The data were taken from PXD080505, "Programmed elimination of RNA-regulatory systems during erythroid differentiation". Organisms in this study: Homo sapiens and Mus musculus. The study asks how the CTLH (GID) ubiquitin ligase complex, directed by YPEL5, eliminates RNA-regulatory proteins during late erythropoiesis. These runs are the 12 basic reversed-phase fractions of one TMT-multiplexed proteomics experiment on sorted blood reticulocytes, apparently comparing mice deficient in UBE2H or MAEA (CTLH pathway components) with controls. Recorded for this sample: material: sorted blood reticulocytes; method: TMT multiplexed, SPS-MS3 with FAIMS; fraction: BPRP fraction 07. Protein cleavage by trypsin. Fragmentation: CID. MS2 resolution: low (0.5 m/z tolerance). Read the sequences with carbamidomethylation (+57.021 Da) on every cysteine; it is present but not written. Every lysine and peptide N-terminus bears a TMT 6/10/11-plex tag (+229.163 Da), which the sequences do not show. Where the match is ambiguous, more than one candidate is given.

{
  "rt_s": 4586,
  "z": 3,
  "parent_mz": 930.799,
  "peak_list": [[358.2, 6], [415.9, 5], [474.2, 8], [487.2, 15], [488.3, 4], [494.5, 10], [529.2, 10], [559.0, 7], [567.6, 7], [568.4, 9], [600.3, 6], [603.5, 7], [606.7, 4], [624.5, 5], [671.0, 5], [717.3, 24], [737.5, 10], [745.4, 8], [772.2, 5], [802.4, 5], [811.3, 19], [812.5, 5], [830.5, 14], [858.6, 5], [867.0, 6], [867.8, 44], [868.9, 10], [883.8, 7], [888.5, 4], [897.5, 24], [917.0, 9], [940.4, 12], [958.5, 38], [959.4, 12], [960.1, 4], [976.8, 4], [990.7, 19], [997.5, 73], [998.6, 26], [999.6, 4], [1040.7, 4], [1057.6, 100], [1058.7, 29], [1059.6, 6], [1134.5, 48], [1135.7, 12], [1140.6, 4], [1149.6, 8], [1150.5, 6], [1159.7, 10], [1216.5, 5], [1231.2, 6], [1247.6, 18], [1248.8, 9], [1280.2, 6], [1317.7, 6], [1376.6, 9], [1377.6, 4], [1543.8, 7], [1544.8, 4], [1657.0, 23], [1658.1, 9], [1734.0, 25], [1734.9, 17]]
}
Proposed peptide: EDENLQVPFLELHGESTEYVGR - almost certain, 99%
Mods: only the fixed ones
Formula: C120[13C]4H189N30[15N]O42
Calculated monoisotopic mass: 2789.3711 Da
Intensity explained: 79%
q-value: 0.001
Organism: Mus musculus
Precursor neutral mass: 2789.375 Da
Stretches of unproven order: E1-D2, P8-F9, S16-E18, Y19-V20, G21-R22
What each peak is:
* 474.2 = b2
* 494.5 = y4
* 529.2 = b7++
* 603.5 = b3
* 624.5 = y11++
* 717.3 = b4
* 745.4 = y13++
* 811.3 = y7
* 830.5 = b5
* 858.6 = y15-H2O++
* 867.8 = y15++
* 888.5 = b13-H2O++
* 897.5 = b13++
* 917.0 = y16++ or b14-H2O++
* 940.4 = y8
* 958.5 = b6
* 959.4 = b6 iso1
* 990.7 = b15++
* 997.5 = y9
* 998.6 = y9 iso1
* 1057.6 = b7
* 1058.7 = b7 iso1
* 1134.5 = y10
* 1135.7 = y10 iso1
* 1247.6 = y11
* 1248.8 = y11 iso1
* 1280.2 = b20++
* 1376.6 = y12
* 1377.6 = y12 iso1
* 1543.8 = b11
* 1544.8 = b11 iso1
* 1657.0 = b12
* 1658.1 = b12 iso1
* 1734.0 = y15
* 1734.9 = y15 iso1